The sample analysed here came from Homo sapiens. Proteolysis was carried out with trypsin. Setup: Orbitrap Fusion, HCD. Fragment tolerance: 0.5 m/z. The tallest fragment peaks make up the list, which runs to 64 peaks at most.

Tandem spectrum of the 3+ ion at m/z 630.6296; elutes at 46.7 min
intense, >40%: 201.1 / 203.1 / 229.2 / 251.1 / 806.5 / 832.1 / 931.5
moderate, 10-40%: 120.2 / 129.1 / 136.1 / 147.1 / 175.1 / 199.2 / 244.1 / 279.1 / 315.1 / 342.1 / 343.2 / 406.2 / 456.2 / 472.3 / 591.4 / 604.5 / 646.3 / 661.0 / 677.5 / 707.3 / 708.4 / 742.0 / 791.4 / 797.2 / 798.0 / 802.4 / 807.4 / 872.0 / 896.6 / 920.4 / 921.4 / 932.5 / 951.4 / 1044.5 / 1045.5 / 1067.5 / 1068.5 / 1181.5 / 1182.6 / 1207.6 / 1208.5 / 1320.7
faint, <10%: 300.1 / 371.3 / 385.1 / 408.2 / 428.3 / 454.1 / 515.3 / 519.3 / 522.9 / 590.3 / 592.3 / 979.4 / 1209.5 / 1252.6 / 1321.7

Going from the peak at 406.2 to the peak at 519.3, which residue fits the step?
The peaks are 113.1 apart, matching leucine or isoleucine (L/I) with residue mass 113.1.

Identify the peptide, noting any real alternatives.
FMEETANFESNAIMKK
Chance of being right: 0.99

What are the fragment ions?
a2+ = 251.1, y14++ = 806.5, imm F = 120.2, y7+ = 791.4, y12++ or b12-H2O++ = 677.5, y1-H2O+ = 129.1, y8+ = 920.4, b2+ = 279.1, y3+ = 406.2, y9+ = 1067.5, y15++ = 872.0, y13++ = 742.0, y10+ = 1181.5, y1+ = 147.1, y10++ = 591.4, y8+ iso1 = 921.4, y10+ iso1 = 1182.6, y9+ iso1 = 1068.5, y4+ = 519.3, y5+ = 590.3, b3+ = 408.2, y11+ = 1252.6

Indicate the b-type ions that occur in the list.
b2 and b3.

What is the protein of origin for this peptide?
Serine/threonine-protein kinase ATR (ATR, Q13535), residues 2009 to 2024.

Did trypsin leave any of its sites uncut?
The number of missed sites is 1: after K15.